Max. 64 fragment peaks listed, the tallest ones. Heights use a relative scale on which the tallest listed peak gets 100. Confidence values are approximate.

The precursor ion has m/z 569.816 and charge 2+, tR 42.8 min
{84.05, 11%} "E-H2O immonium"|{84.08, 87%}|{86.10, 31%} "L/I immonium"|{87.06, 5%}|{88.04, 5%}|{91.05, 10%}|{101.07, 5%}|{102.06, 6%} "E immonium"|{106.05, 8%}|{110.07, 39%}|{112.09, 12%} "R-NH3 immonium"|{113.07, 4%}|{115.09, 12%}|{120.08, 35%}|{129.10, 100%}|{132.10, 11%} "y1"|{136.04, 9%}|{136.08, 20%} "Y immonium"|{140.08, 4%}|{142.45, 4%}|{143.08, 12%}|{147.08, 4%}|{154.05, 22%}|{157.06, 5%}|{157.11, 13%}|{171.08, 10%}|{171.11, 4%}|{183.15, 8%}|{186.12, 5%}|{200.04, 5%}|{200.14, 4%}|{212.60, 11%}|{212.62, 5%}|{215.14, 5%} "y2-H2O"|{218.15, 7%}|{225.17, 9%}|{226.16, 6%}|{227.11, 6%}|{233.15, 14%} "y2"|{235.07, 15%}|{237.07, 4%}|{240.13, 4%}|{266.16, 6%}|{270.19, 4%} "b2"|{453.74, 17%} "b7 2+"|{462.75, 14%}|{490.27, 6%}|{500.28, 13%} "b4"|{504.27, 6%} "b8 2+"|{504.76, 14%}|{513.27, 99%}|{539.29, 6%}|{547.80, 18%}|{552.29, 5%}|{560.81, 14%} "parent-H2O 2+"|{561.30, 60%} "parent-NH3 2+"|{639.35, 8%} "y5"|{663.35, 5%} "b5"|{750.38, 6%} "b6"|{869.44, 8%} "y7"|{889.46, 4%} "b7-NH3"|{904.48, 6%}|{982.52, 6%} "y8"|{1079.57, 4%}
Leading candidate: RLTEYSRTL
Probability correct: 0.99
Modifications: none
Theoretical neutral mass: 1137.6142 Da
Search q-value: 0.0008
Organism: Homo sapiens

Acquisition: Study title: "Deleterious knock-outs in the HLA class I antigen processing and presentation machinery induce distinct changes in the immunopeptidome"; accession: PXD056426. Taxonomy: Homo sapiens. Recorded for this sample: strain: HAP1; material: cultured cells; extract: HLA class I immunopeptides (W6/32 immunoprecipitation). Peptides analyzed as is, no protease digest. MS2 spectra: HCD, acquired on Q Exactive HF.